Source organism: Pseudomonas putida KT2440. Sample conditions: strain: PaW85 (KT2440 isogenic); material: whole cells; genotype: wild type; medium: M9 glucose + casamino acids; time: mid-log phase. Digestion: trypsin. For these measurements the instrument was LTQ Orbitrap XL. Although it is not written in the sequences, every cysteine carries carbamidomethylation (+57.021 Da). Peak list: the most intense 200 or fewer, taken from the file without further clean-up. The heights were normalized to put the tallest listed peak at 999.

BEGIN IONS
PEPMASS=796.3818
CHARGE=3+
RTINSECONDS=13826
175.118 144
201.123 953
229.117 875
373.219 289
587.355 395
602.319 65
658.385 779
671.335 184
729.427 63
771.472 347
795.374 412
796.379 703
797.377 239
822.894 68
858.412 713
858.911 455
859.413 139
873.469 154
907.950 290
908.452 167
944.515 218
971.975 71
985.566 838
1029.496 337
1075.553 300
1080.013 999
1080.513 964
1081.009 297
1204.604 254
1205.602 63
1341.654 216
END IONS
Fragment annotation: y1 (175.118), y5 (602.319), y8 (873.469), y9 (944.515), y10 (1075.553), y11 (1204.604), y12 (1341.654), y12^2+ (671.335), y15^2+ (822.894), y16^2+ (858.412), y17^2+ (907.950), y18^2+ (971.975), y19^2+ (1029.496), y20^2+ (1080.013), b2 (229.117), a2 (201.123), prec^3+ (796.379), y16^2+ isotope (858.911), y16^2+ 2nd isotope (859.413), y17^2+ isotope (908.452), y20^2+ isotope (1080.513), y20^2+ 2nd isotope (1081.009), y11 isotope (1205.602)
Peptide call: VETDQVATAMHEMAATVQEVAR, probability 99%
Formula: C98H163N29O36S2
Theoretical neutral mass: 2386.1257 Da
Precursor error: -0.9 ppm
Matched intensity: 72%
Bond coverage: 13 of 21
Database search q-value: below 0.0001
Protein: Methyl-accepting chemotaxis protein McpS (mcpS, Q88E10)